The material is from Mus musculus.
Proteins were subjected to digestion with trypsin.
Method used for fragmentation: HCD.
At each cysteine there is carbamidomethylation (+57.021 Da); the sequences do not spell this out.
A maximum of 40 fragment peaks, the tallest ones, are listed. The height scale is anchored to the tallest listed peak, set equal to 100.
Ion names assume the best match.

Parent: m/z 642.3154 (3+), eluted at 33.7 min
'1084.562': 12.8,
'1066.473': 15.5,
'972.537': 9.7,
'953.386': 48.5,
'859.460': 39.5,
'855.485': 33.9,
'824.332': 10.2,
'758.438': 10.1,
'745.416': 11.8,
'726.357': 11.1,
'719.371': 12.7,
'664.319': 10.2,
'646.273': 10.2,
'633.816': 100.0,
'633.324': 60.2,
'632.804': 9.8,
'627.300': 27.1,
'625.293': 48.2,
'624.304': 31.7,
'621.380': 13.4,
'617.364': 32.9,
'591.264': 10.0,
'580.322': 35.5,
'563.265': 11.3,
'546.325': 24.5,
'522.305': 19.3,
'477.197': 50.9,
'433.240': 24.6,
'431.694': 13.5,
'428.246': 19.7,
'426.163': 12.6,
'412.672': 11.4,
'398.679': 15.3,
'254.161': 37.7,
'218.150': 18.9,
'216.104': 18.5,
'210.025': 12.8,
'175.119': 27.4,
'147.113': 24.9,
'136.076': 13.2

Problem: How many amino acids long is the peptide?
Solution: Number of residues: 18.

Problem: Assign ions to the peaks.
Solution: 147.11 -> y_1 +K, 218.15 -> y_2 +A, 433.24 -> y_5 +GSA, 546.33 -> y_6 +L, 617.36 -> y_7 +A, 745.42 -> y_8 +Q, 859.46 -> y_9 +N, 972.54 -> y_10 +I, 254.16 -> b_2 +RP, 563.27 -> b_5 +HGD, 664.32 -> b_6 +T, 824.33 -> b_7 +C, 412.67 -> b_7++, 953.39 -> b_8 +E, 477.20 -> b_8++, 1066.47 -> b_9 +I, 1084.56 -> y_11-NH3, 646.27 -> b_11-NH3++

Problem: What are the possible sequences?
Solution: RPHGDTCEINQALGSAAK
Conf.: 99%

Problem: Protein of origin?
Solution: Diacylglycerol kinase alpha (Dgka, O88673), residues 612 to 629.

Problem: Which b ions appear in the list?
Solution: b2, b5, b6, b7, b8 and b9.